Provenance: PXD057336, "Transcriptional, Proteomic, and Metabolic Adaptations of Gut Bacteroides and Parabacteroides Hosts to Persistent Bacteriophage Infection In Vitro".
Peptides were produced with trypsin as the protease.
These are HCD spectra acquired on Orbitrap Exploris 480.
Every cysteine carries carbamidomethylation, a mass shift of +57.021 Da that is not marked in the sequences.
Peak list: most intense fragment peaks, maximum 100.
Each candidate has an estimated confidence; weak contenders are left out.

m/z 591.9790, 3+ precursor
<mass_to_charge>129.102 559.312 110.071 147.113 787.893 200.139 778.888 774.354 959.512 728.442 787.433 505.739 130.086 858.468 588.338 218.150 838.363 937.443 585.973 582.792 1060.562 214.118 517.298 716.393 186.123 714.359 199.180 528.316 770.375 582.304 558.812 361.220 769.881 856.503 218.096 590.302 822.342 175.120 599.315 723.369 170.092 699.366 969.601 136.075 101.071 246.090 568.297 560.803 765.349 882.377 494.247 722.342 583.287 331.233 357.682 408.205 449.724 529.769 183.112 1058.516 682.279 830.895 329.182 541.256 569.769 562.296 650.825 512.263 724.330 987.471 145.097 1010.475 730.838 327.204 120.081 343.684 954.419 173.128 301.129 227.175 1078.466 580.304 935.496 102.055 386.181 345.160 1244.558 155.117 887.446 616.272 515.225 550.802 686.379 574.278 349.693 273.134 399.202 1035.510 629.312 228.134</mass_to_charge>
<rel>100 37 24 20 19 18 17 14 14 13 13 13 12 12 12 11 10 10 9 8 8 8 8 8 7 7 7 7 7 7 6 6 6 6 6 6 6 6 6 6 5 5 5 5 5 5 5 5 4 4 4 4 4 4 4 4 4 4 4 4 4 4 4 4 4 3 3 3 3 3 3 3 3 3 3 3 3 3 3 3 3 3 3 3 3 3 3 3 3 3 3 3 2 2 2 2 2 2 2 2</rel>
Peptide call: AKETFHTTAAQAGEIAK (good)
Explained peaks:
  101.071 Imm-Q
  102.055 Imm-E
  110.071 Imm-H
  120.081 Imm-F
  129.102 y1-H2O
  130.086 y1-NH3
  147.113 y1
  183.112 b2-NH3
  200.139 b2
  218.150 y2
  329.182 b3
  331.233 y3
  349.693 y7-H2O++
  357.682 b6++
  386.181 internal TFH
  399.202 b7-H2O++
  408.205 b7++
  449.724 b8-H2O++
  494.247 b9++
  515.225 internal ETFH
  517.298 y5
  529.769 b10++
  568.297 y16+++
  585.973 precursor-H2O+++
  588.338 y6
  590.302 y12-H2O++
  599.315 y12++
  629.312 b12++
  699.366 y7-NH3
  714.359 b6
  716.393 y7
  722.342 b14++
  723.369 y14++
  769.881 b15-H2O++
  770.375 b15-NH3++
  778.888 b15++
  787.433 y8
  787.893 y15++
  858.468 y9
  959.512 y10
  1058.516 b10
  1060.562 y11